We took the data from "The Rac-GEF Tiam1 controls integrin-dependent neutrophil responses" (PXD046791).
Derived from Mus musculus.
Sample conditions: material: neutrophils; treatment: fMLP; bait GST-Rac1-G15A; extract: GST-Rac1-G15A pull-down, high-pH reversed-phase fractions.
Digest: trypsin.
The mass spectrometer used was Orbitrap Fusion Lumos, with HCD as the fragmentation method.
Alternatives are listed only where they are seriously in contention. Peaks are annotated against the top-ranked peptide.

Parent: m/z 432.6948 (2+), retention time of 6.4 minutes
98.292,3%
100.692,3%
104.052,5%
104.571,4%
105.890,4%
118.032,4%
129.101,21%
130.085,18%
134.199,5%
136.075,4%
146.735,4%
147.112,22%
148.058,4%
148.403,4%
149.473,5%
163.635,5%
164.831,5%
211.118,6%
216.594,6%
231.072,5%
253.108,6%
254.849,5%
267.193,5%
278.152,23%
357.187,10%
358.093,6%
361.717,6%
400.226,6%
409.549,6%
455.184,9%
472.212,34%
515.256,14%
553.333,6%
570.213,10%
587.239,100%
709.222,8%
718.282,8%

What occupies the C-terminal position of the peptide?
Lysine, i.e. K.

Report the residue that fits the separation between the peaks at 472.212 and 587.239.
Gap: 115.027 | Match: aspartate (D) | Residue mass: 115.027

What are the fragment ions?
m/z 587.239: b5
m/z 472.212: b4
m/z 278.152: y2
m/z 147.112: y1
m/z 129.101: y1-H2O
m/z 130.085: y1-NH3
m/z 357.187: b3
m/z 570.213: b5-NH3
m/z 455.184: b4-NH3
m/z 718.282: b6
m/z 211.118: b2-NH3
m/z 104.052: immonium M

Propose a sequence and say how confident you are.
RAEDDMK
Conf.: 0.90
Other possibilities: none close

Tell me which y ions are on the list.
y1 and y2.

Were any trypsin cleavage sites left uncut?
1: after R1.

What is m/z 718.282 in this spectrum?
At m/z 718.282 the ion is b6, which denotes the first 6 residues (RAEDDM), charge 1+.

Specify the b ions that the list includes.
b3, b4, b5 and b6.